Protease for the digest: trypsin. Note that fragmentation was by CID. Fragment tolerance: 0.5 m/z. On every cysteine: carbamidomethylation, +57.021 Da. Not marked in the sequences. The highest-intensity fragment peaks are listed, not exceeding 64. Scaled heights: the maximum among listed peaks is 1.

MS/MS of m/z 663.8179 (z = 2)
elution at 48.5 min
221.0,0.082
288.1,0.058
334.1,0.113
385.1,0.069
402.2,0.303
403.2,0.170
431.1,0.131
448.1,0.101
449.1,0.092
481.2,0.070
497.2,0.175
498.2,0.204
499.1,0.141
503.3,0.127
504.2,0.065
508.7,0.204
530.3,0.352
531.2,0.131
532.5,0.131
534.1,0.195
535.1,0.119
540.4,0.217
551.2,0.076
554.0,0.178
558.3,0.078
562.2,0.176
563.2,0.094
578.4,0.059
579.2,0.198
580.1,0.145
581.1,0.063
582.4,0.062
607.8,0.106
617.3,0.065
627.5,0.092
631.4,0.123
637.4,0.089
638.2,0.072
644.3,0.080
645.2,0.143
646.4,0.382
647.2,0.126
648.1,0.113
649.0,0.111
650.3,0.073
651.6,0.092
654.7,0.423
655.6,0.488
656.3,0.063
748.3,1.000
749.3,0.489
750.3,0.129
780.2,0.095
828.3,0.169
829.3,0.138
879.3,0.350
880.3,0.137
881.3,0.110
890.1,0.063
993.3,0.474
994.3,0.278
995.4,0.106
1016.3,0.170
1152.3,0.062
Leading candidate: YGLNMSMQNIR (confidence 0.99)
Formula: C55H91N17O17S2
Calculated monoisotopic mass: 1325.6220 Da
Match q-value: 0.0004
Observed mass: 1325.621 Da
Residues whose order the peaks leave open: Y1-G2, S6-M7, I10-R11
Fragment annotation:
* 748.3 = y(6)
* 749.3 = y(6)+i
* 655.6 = precursor-NH3(2+)
* 993.3 = y(8)
* 654.7 = precursor-H2O(2+)
* 530.3 = y(4)
* 879.3 = y(7)
* 402.2 = y(3)
* 994.3 = y(8)+i
* 579.2 = b(5)
* 554.0 = y(9)(2+)
* 562.2 = b(5)-NH3
* 497.2 = y(8)(2+)
* 880.3 = y(7)+i
* 531.2 = y(4)+i
* 431.1 = b(4)-NH3
* 334.1 = b(3)
* 448.1 = b(4)
* 780.2 = b(7)-NH3
* 221.0 = b(2)
* 644.3 = y(5)-NH3
* 551.2 = a(5)
* 385.1 = y(3)-NH3
* 288.1 = y(2)